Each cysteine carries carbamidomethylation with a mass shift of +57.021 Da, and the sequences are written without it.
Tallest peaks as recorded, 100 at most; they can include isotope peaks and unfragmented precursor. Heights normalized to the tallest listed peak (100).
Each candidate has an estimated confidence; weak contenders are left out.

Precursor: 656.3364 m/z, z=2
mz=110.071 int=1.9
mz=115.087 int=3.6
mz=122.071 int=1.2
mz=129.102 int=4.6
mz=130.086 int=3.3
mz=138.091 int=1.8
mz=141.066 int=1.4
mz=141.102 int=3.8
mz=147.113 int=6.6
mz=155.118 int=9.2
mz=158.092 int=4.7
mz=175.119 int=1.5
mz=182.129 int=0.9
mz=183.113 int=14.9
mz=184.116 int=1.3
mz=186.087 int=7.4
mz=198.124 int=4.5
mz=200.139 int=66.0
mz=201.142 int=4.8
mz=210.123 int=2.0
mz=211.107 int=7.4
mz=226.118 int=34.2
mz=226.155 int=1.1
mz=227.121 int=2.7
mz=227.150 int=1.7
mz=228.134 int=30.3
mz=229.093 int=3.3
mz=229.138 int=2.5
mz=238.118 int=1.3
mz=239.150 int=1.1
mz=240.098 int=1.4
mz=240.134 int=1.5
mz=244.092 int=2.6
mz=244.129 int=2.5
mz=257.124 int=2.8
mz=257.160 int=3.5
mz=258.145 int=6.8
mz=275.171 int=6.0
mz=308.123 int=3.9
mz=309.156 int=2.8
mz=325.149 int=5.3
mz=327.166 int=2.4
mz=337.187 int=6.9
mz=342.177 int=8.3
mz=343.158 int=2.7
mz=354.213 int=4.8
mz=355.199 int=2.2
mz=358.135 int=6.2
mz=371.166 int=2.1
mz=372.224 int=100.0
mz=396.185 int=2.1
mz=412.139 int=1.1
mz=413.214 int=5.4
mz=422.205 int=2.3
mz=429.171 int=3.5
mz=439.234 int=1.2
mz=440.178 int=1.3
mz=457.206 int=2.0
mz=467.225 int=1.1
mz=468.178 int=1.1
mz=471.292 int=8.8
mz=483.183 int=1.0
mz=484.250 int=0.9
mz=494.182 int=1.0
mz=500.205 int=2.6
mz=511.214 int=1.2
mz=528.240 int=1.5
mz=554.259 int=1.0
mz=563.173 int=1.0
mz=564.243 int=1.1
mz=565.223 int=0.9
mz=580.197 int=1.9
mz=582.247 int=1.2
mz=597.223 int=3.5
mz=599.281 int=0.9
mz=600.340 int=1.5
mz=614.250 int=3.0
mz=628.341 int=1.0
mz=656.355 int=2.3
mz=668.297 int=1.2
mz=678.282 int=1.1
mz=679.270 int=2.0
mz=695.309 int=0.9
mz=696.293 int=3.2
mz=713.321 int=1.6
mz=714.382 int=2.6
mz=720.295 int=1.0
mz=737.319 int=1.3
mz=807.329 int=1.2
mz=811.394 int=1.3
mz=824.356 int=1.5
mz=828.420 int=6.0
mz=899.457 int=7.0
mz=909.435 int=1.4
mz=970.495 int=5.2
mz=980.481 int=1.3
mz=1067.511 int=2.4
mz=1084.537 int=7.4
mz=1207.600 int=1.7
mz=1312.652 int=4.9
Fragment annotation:
| m/z | ion |
|---|---|
| 372.224 | y3 |
| 200.139 | a2 |
| 226.118 | internal PQ |
| 228.134 | b2 |
| 471.292 | y4 |
| 342.177 | b3 |
| 186.087 | internal NA |
| 211.107 | b2-NH3 |
| 1084.537 | y10 |
| 899.457 | y8 |
| 258.145 | y2-NH3 |
| 147.113 | y1 |
| 358.135 | internal NNE |
| 275.171 | y2 |
| 828.420 | y7 |
| 413.214 | b4 |
| 325.149 | b3-NH3 |
| 970.495 | y9 |
| 201.142 | a2 13C |
| 354.213 | y3-H2O |
| 158.092 | internal NA-CO |
| 129.102 | y1-H2O |
| 198.124 | internal PQ-CO |
| 429.171 | internal ANNE |
| 257.160 | y2-H2O |
| 130.086 | y1-NH3 |
| 229.093 | internal NN |
| 257.124 | internal NAA |
| 343.158 | internal NEV |
| 227.121 | internal PQ 13C |
| 714.382 | y6 |
| 244.092 | internal NE |
| 229.138 | b2 13C |
| 1067.511 | y10-NH3 |
| 355.199 | y3-NH3 |
| 371.166 | internal NAAN |
| 396.185 | b4-NH3 |
| 210.123 | b2-H2O |
| 457.206 | internal NNEV |
| 600.340 | y5 |
| 824.356 | b8-NH3 |
| 811.394 | y7-NH3 |
| 467.225 | b5-NH3 |
| 484.250 | b5 |
| 695.309 | b7-NH3 |
Possible sequences: {"NLNAANNEVPQK": "99%"}
Elemental formula: C54H90N18O20 | Intensity explained: 77% | Cleavages seen: 10 of 11 | Protein match: RAD50-interacting protein 1 (LOC118264638, A0A9R0CXW1) | Position in protein: 44-55 | Species: Spodoptera frugiperda | Measured neutral mass: 1310.658 Da | Stretches of unproven order: N1-L2

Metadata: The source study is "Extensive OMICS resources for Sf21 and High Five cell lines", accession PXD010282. Species listed for the study: Spodoptera frugiperda and Trichoplusia ni. Sample details: strain: Sf21; material: cells; extract: tryptic peptides, high pH reversed-phase prefractionated; method: MaxQuant Andromeda peak list, HCD FTMS. The peptides result from digestion with trypsin. Fragment m/z values are singly charged equivalents where a charge could be assigned, and as recorded otherwise.